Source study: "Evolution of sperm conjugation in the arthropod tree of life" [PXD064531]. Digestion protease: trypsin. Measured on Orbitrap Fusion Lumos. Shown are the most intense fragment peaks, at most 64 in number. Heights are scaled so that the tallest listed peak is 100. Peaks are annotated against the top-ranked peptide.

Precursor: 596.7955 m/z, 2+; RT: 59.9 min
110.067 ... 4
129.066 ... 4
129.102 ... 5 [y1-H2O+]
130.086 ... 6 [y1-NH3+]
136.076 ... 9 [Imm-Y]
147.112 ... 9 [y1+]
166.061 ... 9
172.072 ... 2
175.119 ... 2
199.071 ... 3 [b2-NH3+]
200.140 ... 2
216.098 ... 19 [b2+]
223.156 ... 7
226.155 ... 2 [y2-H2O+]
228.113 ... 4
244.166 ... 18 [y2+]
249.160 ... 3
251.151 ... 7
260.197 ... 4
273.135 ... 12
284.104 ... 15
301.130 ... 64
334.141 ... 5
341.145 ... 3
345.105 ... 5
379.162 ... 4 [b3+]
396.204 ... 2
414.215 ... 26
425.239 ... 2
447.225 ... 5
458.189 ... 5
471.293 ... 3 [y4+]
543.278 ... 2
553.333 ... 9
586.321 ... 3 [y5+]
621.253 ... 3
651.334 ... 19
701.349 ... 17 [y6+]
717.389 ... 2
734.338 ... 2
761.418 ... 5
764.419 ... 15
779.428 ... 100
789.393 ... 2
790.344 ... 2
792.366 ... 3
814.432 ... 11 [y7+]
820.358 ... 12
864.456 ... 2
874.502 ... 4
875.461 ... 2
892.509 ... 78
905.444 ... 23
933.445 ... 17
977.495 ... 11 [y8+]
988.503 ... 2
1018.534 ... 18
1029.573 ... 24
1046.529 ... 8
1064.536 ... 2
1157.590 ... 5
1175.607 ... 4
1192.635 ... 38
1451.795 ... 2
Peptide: TNYIDDNLPK
Match confidence: confident
Alternatives: none
Monoisotopic mass: 1191.5772 Da
Error: -0.6 ppm
Explained intensity: 17%
Backbone bonds with an ion: 7 of 9
Neutral mass: 1191.576 Da
Order not shown by the fragments: T1-N2, N7-L8